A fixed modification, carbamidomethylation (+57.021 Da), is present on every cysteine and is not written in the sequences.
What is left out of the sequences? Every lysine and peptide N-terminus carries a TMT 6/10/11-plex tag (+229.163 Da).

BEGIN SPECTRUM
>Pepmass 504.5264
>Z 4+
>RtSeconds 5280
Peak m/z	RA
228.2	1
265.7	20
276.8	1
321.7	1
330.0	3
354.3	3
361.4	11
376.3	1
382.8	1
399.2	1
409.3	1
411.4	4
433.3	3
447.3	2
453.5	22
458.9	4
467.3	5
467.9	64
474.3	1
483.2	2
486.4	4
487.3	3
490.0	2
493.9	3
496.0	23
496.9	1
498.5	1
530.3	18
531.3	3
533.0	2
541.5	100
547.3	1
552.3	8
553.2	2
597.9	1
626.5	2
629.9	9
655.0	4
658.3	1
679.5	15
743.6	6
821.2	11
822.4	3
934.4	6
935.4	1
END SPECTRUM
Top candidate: MADCGGLPQVVQPGK, 99%
Molecular formula: C81[13C]8H149N21[15N]2O25S2; Share of listed intensity explained: 73%; Backbone bonds with an ion: 8 of 14; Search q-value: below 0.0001; Protein match: Protein NDRG3 (Ndrg3, Q9QYF9); Position in protein: 287-301; Precursor neutral mass: 2014.076 Da; Residues whose order the peaks leave open: A2-C4, P8-V10, G14-K15
Fragment ions:
541.5	y8^2
467.9	b7^2
265.7	y3^2
530.3	y3
679.5	b11^2
361.4	b1
821.2	b6
629.9	b10^2
743.6	b12^2
934.4	b7
458.9	b7-18^2
655.0	y11^2
531.3	y3 13C
822.4	b6 13C
433.3	y2
935.4	b7 13C

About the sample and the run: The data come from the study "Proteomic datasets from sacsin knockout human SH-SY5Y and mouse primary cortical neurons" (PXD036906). The sample comes from Mus musculus. Proteolysis: trypsin. Fragmentation was done with CID. Expect fragment mass errors of up to 0.5 m/z.